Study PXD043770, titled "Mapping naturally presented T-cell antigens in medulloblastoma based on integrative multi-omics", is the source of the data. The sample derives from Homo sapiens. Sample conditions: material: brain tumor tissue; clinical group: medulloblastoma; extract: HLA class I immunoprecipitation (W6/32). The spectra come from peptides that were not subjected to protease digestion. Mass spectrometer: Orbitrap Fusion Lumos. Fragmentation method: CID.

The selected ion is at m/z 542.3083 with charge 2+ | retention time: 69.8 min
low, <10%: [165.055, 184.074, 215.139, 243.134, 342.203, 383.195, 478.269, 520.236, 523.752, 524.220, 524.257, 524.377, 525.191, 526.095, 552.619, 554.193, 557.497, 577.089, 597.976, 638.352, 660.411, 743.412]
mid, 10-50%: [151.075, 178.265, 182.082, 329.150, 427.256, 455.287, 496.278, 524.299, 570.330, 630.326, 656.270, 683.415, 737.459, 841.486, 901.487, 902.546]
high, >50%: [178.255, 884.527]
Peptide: EIGTIKLFY, 0.99
PTMs: none; Chemical formula: C53H82N10O14; Calculated mass: 1082.6012 Da; Matched intensity: 40%; Organism: Homo sapiens; Measured neutral mass: 1082.602 Da
Marked peaks: 884.527 -> b8-H2O, 182.082 -> y1, 841.486 -> y7, 737.459 -> b7-H2O, 570.330 -> y4, 329.150 -> y2, 683.415 -> y5, 496.278 -> b5-H2O, 383.195 -> b4-H2O, 243.134 -> b2, 215.139 -> a2